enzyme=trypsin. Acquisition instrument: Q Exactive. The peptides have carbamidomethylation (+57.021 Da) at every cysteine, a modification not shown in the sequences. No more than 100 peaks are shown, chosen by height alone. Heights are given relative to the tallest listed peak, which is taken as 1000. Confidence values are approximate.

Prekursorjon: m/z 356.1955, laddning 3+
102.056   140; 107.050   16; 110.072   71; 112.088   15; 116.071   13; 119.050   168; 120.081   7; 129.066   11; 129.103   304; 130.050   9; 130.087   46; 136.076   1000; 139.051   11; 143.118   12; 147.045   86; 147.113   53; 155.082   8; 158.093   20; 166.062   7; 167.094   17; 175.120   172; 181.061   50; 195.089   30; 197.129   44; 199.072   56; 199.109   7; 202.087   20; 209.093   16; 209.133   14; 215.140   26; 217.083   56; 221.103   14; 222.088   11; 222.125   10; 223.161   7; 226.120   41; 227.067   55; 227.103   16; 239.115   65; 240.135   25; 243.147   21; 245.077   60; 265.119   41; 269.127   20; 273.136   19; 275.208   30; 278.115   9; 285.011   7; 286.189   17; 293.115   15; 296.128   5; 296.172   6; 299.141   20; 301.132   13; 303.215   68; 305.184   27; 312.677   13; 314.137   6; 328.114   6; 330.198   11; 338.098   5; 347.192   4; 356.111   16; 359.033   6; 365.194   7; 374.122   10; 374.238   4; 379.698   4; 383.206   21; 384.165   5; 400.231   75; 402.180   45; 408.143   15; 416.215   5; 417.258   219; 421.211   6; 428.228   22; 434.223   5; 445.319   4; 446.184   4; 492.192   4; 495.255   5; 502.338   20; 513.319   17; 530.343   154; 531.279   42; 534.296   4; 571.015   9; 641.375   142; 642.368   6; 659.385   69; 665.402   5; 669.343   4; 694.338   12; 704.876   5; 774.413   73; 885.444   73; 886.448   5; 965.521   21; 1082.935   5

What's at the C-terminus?
K = lysine.

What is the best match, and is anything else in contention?
THYYGGIKK
Reliability: high

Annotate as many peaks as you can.
110.072 -> imm(H); 129.103 -> y(1)-H2O; 130.087 -> y(1)-NH3; 136.076 -> imm(Y); 147.113 -> y(1); 221.103 -> b(2)-H2O; 223.161 -> y(4)++; 239.115 -> b(2); 275.208 -> y(2); 278.115 -> internal-YGG; 384.165 -> b(3)-H2O; 402.180 -> b(3); 445.319 -> y(4); 502.338 -> y(5); 665.402 -> y(6); 965.521 -> y(8)
Likely interfering peptide: YEDEINKR (3+, m/z 356.18): 175.120 -> y(1); 293.115 -> b(2); 303.215 -> y(2); 408.143 -> b(3); 417.258 -> y(3); 530.343 -> y(4); 659.385 -> y(5); 774.413 -> y(6)